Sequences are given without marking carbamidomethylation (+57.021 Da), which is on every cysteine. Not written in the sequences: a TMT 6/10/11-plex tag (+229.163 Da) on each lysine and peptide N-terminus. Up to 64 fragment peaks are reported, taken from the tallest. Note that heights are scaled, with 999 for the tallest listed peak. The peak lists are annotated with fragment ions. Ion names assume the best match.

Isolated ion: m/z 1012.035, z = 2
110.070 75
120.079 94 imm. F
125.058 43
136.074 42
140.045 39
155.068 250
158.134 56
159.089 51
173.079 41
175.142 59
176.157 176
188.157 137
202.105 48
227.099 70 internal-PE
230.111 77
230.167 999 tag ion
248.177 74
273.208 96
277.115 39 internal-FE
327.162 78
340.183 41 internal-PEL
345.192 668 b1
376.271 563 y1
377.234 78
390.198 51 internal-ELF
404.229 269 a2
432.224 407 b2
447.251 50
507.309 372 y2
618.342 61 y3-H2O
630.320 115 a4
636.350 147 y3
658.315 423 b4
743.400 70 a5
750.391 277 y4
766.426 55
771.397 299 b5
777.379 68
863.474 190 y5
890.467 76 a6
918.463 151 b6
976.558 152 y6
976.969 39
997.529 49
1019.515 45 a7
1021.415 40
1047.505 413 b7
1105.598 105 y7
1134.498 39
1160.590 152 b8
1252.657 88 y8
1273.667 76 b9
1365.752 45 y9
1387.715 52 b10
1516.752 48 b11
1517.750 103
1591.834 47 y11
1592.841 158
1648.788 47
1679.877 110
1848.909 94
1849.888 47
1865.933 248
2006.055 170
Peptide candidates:
- DSPELFELLNEMK: 90%
PTMs: only the fixed ones | Chemical formula: C85[13C]8H149N17[15N]2O28S | Calculated mass: 2022.0749 Da | Bond coverage: 11 of 12 | Protein: Sas10 C-terminal domain-containing protein (NEMVEDRAFT_v1g102277, A7S2X4) | Measured neutral mass: 2022.055 Da | Order not fixed by the main ion series: P3-E4

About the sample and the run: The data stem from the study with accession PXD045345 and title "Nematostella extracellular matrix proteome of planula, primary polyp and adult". This sample is of Nematostella vectensis origin. Recorded for this sample: material: decellularized mesoglea (extracellular matrix). The protease used was trypsin. The data come from Q Exactive.